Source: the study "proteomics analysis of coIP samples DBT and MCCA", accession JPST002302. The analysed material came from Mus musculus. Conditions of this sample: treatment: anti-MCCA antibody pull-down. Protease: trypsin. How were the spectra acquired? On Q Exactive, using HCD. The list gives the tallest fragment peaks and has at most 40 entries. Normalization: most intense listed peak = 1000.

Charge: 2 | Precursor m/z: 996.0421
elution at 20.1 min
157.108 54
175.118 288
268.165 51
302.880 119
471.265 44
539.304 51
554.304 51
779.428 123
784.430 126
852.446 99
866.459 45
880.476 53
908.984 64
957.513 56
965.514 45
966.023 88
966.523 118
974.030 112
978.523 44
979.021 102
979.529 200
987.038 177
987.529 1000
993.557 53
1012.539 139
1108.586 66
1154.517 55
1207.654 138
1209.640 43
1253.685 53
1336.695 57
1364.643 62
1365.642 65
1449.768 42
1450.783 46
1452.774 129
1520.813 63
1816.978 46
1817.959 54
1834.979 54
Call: RTVNALEVELQAQHNLR (confident)
Modified residues: none | Calculated monoisotopic mass: 1990.0708 Da | Precursor mass error: -0.6 ppm | Backbone bonds with an ion: 12 of 16 | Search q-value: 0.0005 | Neutral mass: 1990.070 Da
Explained peaks: 175.118 is y(1)+ | 539.304 is y(4)+ | 866.459 is y(7)+ | 979.529 is y(8)+ | 1108.586 is y(9)+ | 1207.654 is y(10)+ | 1336.695 is y(11)+ | 1449.768 is y(12)+ | 1520.813 is y(13)+ | 1834.979 is y(16)+ | 471.265 is b(4)+ | 784.430 is b(7)+ | 1012.539 is b(9)+ | 1253.685 is b(11)+ | 1452.774 is b(13)+ | 852.446 is b(15)++ | 1816.978 is b(16)+ | 908.984 is b(16)++ | 157.108 is y(1)-H2O+ | 1817.959 is y(16)-NH3+ | 554.304 is b(10)-H2O++ | 987.038 is parent-H2O++ | 987.529 is parent-NH3++ | 1450.783 is y(12)+ isotope